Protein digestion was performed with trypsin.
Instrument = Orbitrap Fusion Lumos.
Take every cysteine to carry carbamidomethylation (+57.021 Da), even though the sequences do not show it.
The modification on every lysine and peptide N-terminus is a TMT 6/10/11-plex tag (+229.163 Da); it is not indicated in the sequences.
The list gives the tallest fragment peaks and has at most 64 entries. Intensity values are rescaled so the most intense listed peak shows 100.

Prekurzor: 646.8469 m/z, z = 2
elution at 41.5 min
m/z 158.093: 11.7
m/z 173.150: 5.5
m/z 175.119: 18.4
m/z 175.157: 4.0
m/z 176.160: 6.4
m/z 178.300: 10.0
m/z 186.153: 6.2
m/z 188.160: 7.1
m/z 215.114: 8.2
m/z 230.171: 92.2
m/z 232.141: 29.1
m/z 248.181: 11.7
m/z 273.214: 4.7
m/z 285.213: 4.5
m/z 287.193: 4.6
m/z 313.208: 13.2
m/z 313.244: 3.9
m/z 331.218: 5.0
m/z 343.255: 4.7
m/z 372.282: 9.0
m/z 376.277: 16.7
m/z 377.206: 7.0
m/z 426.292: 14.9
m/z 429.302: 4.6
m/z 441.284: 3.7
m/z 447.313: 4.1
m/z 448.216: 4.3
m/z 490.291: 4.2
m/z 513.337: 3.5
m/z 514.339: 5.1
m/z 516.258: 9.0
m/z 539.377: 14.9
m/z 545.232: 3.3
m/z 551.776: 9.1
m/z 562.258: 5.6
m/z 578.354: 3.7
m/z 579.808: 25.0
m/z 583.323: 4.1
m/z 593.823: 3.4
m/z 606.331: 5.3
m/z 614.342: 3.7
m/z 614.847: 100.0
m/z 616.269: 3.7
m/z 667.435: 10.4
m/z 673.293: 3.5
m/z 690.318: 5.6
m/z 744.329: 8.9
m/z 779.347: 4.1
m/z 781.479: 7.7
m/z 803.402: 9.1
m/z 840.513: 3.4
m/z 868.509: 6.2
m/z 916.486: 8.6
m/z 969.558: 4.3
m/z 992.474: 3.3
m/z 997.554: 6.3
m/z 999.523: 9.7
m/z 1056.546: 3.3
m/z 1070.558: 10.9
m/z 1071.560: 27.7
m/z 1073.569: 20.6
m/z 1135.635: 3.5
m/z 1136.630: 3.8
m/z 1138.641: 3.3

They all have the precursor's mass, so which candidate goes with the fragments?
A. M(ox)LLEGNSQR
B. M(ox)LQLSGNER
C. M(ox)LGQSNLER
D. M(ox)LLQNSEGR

D

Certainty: firm, 99%
Peaks accounted for: 175.119 is y1 +R; 232.141 is y2 +G; 448.216 is y4 +SE; 562.258 is y5 +N; 690.318 is y6 +Q; 803.402 is y7 +L; 916.486 is y8 +L; 377.206 is b1 +M(ox); 490.291 is b2 +L; 158.093 is y1-NH3; 215.114 is y2-NH3; 545.232 is y5-NH3; 673.293 is y6-NH3; 426.292 is b2-CH4SO; 539.377 is b3-CH4SO; 667.435 is b4-CH4SO; 781.479 is b5-CH4SO; 868.509 is b6-CH4SO; 997.554 is b7-CH4SO; 614.847 is p-CH4SO 2+; 230.171 is cleaved tag